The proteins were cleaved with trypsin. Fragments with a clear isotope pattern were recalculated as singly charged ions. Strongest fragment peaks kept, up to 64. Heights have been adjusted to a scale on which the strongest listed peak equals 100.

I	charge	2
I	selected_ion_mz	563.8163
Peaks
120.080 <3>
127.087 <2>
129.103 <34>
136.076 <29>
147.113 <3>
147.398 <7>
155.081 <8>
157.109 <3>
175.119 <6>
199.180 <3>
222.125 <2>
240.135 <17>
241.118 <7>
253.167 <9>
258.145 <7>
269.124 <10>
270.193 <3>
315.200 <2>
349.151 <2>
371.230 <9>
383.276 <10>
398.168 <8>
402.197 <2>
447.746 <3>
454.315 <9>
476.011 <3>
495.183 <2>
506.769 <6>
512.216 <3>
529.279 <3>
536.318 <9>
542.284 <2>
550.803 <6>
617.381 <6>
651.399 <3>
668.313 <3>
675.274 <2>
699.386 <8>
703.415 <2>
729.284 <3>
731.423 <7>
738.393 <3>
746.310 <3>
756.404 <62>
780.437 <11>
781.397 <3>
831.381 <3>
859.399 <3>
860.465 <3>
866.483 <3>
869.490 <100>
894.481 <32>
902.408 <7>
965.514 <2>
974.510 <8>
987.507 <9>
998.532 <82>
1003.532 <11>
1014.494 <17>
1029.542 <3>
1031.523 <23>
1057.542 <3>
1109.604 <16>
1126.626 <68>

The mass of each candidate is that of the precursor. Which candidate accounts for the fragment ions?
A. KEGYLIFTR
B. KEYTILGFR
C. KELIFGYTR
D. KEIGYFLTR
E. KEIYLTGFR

D, peptide KEIGYFLTR. Matched ions (b and y): 5 for A, 4 for B, 6 for C, 8 for D and 6 for E.

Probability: 99%
Ions assigned: y7 at 869.49, y8 at 998.53, precursor at 1126.63, y6 at 756.40, imm. Y at 136.08, b2-H2O at 240.14, y4 at 536.32, b3 at 371.23, y5 at 699.39, b2-NH3 at 241.12, b2 at 258.15, y1 at 175.12, y1-H2O at 157.11, imm. F at 120.08